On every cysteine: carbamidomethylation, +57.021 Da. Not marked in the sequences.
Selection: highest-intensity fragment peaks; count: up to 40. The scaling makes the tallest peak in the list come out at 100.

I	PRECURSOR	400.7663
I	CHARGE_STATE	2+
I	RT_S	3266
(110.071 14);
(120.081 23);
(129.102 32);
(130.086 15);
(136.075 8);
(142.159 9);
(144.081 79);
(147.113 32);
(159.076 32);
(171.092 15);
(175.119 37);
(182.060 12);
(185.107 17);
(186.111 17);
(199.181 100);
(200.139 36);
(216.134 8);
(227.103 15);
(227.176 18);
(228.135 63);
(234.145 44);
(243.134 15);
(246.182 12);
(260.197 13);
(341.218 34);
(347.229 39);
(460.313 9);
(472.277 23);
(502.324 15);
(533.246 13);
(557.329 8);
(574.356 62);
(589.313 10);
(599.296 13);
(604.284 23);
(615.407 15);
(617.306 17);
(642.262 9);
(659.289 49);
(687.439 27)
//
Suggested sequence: LINIISK
Confidence: high
Mods: none
Elemental formula: C37H69N9O10
Precursor error: +1.6 ppm
Matched intensity: 42%
Bonds covered: 6 of 6
Neutral mass: 799.518 Da
Order not fixed by the main ion series: none
Peak labels: 129.102 y(1)-H2O, 130.086 y(1)-NH3, 147.113 y(1), 199.181 a(2), 216.134 y(2)-H2O, 227.176 b(2), 234.145 y(2), 341.218 b(3), 347.229 y(3), 460.313 y(4), 557.329 y(5)-NH3, 574.356 y(5), 687.439 y(6)

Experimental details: The protease here was trypsin. The instrument was Orbitrap Exploris 480, and the fragmentation method was HCD.